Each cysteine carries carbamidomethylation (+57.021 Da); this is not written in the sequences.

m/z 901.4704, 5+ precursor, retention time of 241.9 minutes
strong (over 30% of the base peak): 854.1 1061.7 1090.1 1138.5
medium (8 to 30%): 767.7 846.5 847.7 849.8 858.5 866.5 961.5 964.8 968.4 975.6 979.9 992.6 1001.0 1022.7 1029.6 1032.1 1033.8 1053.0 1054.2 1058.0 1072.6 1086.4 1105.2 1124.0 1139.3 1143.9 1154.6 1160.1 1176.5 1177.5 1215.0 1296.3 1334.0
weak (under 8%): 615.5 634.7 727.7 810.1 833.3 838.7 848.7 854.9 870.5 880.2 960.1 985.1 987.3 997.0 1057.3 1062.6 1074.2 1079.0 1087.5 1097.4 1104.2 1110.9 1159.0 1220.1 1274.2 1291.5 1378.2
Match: LGEHNIDVLEGNEQFINAAK(+27.99)IITHPNFNGNTLDNDIMLIK (15%); LGEHNIDVLEGNEQFINAAKIITHPNFNGNT(+27.99)LDNDIMLIK (10%); LGEHNIDVLEGNEQFINAAKIIT(+27.99)HPNFNGNTLDNDIMLIK (5%)
The fragments leave the site open.
Observed mass: 4502.316 Da
Ion assignments, assuming the first: 846.5 = y(7), 961.5 = y(8)

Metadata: The sample analysed here came from Homo sapiens. Proteins were proteolysed with trypsin. Spectra from LTQ, fragmentation method CID. Fragments were measured at unit resolution, so match them within 0.5 m/z.